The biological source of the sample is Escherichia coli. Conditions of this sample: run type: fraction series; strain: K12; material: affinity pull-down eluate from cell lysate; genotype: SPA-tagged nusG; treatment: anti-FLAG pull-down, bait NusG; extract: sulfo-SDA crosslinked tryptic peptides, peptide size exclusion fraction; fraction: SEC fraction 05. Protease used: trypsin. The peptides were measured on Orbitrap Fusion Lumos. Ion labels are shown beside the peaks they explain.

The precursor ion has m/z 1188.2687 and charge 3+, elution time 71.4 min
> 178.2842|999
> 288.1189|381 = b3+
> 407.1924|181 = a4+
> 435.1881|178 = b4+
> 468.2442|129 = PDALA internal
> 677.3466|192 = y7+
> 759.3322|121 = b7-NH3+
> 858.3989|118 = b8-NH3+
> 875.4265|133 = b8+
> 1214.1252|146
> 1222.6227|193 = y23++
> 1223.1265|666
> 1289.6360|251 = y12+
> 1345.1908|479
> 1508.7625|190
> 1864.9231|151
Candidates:
* TADFINNVMIPDALAIGQFNKPWSEIGTGLSDK (low, 60%)
Observed mass: 3561.784 Da